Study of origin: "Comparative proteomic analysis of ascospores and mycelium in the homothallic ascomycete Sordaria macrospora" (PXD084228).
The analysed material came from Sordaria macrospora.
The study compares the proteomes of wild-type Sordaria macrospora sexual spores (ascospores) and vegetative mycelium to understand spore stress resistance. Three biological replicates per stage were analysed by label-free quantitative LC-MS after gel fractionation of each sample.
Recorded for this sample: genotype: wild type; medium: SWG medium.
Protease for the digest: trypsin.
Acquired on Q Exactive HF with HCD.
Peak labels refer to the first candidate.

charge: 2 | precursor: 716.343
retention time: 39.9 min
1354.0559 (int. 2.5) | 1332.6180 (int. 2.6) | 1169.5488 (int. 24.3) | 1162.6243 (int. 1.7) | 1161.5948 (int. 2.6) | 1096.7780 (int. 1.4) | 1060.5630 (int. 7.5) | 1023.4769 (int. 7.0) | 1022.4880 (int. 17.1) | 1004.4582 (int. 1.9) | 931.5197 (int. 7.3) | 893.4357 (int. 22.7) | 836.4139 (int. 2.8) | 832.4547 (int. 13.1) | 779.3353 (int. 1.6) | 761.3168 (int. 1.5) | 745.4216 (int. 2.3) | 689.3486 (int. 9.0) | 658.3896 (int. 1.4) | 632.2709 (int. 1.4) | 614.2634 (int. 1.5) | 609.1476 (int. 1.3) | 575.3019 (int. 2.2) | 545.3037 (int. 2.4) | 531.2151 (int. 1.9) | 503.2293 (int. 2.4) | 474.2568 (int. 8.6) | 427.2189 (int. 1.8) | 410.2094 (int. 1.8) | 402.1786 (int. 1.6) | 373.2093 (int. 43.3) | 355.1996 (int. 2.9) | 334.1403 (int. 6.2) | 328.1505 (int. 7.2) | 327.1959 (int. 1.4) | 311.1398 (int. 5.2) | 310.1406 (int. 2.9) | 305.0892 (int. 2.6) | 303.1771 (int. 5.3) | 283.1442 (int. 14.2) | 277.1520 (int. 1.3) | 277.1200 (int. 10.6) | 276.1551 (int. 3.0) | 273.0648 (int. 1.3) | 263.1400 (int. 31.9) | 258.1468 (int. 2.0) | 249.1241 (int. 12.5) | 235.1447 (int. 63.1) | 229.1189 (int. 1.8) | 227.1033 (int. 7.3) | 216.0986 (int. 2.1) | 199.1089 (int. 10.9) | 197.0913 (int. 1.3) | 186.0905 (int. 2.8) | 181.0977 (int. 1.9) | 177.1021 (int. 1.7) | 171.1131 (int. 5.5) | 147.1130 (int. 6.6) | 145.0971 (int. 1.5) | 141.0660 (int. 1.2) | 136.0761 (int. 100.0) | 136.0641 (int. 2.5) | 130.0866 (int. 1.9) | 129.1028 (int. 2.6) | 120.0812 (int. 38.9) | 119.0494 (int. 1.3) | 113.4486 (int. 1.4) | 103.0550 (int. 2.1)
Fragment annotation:
* 147.11 = y1 +K
* 276.16 = y2 +E
* 373.21 = y3 +P
* 474.26 = y4 +T
* 575.30 = y5 +T
* 689.35 = y6 +N
* 836.41 = y7 +F
* 893.44 = y8 +G
* 1022.49 = y9 +E
* 1169.55 = y10 +F
* 1332.62 = y11 +Y
* 263.14 = b2 +VY
* 410.21 = b3 +F
* 129.10 = y1-H2O
* 130.09 = y1-NH3
* 258.15 = y2-H2O
* 355.20 = y3-H2O
* 1004.46 = y9-H2O
* 503.23 = y9-NH3++
* 235.14 = a2
* 171.11 = int. TP-CO
* 181.10 = int. TP-H2O
* 199.11 = int. TP
* 216.10 = int. NT
* 227.10 = int. PE
* 249.12 = int. FE-CO
* 277.12 = int. FE
* 283.14 = int. YF-CO
* 310.14 = int. TPE-H2O
* 311.14 = int. YF
* 328.15 = int. TPE
* 334.14 = int. FEG
* 120.08 = immonium F
* 136.08 = immonium Y
Putative peptide: VYFEGFNTTPEK (99%)
PTMs: none; Theoretical neutral mass: 1430.6718 Da; Intensity explained: 84%; Bond coverage: 11 of 11; Source protein: tRNA-binding domain-containing protein (SMACR_01042, A0A8S8ZTN3); Position in protein: 340-351; Observed mass: 1430.671 Da
Probable second peptide in the scan: ATPTEVSSILEQR/2 at m/z 715.88, with y2 303.18, y4 545.30, y5 658.39, y6 745.42, y7 832.45, y8 931.52, y9 1060.56